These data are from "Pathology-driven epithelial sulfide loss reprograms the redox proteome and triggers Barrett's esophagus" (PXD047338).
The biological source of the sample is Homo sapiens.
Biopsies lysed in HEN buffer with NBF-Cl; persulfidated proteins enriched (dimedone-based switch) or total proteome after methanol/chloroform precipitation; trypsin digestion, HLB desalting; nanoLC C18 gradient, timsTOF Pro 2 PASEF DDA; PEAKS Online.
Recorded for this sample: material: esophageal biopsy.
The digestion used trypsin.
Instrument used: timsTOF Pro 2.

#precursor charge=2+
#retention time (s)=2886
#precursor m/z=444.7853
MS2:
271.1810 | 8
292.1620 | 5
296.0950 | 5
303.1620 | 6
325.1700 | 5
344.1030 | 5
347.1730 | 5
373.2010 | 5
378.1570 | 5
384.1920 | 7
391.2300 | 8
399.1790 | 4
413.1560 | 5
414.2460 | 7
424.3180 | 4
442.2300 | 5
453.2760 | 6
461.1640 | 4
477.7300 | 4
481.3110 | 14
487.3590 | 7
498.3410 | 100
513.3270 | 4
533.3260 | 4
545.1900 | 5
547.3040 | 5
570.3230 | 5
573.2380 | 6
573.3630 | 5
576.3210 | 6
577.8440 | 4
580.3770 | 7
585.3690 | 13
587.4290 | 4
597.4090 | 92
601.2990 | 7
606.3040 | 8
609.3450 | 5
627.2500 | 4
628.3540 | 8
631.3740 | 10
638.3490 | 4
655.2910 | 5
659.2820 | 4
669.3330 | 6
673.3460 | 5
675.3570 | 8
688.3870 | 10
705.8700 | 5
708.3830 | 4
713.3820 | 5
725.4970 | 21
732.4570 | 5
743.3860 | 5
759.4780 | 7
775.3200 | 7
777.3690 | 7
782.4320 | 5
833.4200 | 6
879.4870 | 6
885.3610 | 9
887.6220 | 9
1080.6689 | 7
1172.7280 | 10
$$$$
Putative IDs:
#1 YKVPLIR - 0.70
Neutral mass: 887.556 Da
Interpreted peaks: y4+ at 498.3410, y5+ +V at 597.4090, y6+ +K at 725.4970, b2+ +YK at 292.1620, b3+ +V at 391.2300, y2-NH3+ at 271.1810, y4-NH3+ at 481.3110, y5-NH3+ at 580.3770